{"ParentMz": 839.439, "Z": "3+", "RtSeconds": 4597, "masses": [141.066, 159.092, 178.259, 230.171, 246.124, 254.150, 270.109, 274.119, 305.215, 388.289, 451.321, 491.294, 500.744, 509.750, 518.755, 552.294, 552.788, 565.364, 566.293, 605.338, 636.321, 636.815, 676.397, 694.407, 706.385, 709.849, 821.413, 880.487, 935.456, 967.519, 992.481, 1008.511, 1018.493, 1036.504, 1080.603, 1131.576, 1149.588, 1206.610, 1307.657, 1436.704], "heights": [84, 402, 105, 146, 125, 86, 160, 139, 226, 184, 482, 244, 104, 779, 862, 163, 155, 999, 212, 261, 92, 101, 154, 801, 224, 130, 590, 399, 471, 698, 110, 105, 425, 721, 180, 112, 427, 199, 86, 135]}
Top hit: [+304.2071]-WNTDNTLGTEISWENK[+304.2071] (prob. 99%)
Elemental formula: C99[13C]14H172N24[15N]4O36; Theoretical neutral mass: 2515.2840 Da; Explained intensity: 71%; Protein: Non-selective voltage-gated ion channel VDAC3 (Vdac3, Q60931); Location: 75-90; Observed mass: 2515.295 Da; Order not fixed by the main ion series: none
Identified fragments:
159.092 → immonium W
246.124 → int. SW-CO
274.119 → int. SW
305.215 → tag ion
451.321 → y1
491.294 → b1
565.364 → y2
605.338 → b2
676.397 → y3-H2O
694.407 → y3
706.385 → b3
821.413 → b4
880.487 → y4
935.456 → b5
967.519 → y5
1008.511 → a6
1018.493 → b6-H2O
1036.504 → b6
1080.603 → y6
1131.576 → b7-H2O
1149.588 → b7
1206.610 → b8
1307.657 → b9
1436.704 → b10

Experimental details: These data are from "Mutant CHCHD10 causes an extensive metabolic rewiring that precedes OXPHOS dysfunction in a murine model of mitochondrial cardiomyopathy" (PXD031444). Sample species: Mus musculus. The sample: material: heart. Proteins were digested with trypsin. MS2 spectra: HCD, acquired on Orbitrap Fusion Lumos.